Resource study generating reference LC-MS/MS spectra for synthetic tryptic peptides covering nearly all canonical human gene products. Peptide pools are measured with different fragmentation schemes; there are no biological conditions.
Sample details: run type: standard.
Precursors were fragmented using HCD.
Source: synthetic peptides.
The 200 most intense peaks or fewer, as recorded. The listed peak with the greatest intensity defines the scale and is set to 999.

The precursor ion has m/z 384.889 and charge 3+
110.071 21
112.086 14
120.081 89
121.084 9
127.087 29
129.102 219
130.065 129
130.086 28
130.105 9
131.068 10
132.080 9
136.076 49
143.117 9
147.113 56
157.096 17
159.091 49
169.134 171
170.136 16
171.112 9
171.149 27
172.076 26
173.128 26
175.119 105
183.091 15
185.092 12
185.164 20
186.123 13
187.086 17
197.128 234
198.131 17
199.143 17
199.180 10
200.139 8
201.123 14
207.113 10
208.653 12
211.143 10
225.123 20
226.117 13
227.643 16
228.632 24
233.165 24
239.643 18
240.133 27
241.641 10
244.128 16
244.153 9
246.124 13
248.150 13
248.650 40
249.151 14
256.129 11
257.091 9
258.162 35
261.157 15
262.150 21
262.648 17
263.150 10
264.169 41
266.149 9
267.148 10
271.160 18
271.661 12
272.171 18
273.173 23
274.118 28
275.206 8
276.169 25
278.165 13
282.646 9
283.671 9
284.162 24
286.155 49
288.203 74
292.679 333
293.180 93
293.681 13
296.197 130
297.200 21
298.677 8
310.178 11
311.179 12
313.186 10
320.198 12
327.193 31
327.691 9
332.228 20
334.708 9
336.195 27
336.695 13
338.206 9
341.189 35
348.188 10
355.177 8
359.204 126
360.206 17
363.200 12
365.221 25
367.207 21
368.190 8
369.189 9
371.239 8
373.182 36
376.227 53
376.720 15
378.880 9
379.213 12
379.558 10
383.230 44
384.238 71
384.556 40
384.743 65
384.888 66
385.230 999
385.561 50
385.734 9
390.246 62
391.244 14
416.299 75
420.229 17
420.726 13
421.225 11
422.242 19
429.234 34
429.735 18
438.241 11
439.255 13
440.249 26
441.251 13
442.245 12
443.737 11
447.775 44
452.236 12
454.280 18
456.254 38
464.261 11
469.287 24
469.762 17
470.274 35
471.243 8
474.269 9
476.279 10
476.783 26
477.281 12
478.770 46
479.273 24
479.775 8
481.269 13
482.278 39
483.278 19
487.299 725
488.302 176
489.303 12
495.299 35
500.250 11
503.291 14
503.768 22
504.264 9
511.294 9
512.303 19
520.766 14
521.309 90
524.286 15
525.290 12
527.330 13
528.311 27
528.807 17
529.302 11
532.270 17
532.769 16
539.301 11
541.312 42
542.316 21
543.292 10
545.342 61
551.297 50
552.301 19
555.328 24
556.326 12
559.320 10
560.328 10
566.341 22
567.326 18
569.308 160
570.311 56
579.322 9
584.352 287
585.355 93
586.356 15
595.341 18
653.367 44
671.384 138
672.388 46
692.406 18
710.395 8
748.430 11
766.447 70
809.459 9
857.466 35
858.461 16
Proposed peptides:
  PVVWSPPSRK: 99%
Monoisotopic mass: 1151.6451 Da
Intensity explained: 50%
Cleavages seen: 7 of 9
Annotation: 112.086 immonium R-17, 129.102 y1-18, 130.086 y1-17, 130.105 y1-18 isotope, 147.113 y1, 157.096 internal-SP-28, 159.091 immonium W, 169.134 a2, 170.136 a2 isotope, 171.149 internal-VV-28, 185.092 internal-SP, 197.128 b2, 198.131 b2 isotope, 199.143 internal-VV, 244.153 y4^2, 246.124 internal-WS-28, 258.162 internal-VW-28, 274.118 internal-WS, 283.671 y5-18^2, 286.155 internal-VW, 292.679 y5^2, 293.180 y5^2 isotope, 293.681 y5^2 2nd isotope, 296.197 b3, 297.200 b3 isotope, 327.193 y6-18^2, 327.691 y6-18^2 isotope, 336.195 y6^2, 336.695 y6^2 isotope, 379.213 parent-17^3, 384.888 parent^3, 390.246 y3, 420.229 y7-18^2, 429.234 y7^2, 429.735 y7^2 isotope, 454.280 a4, 464.261 b4-18, 469.287 y4-18, 469.762 y8-18^2, 470.274 y4-17, 478.770 y8^2, 479.273 y8^2 isotope, 479.775 y8^2 2nd isotope, 482.278 b4, 483.278 b4 isotope, 487.299 y4, 488.302 y4 isotope, 489.303 y4 2nd isotope, 541.312 a5, 542.316 a5 isotope, 551.297 b5-18, 552.301 b5-18 isotope, 566.341 y5-18, 567.326 y5-17, 569.308 b5, 570.311 b5 isotope, 584.352 y5, 585.355 y5 isotope, 586.356 y5 2nd isotope, 653.367 y6-18, 671.384 y6, 672.388 y6 isotope, 857.466 y7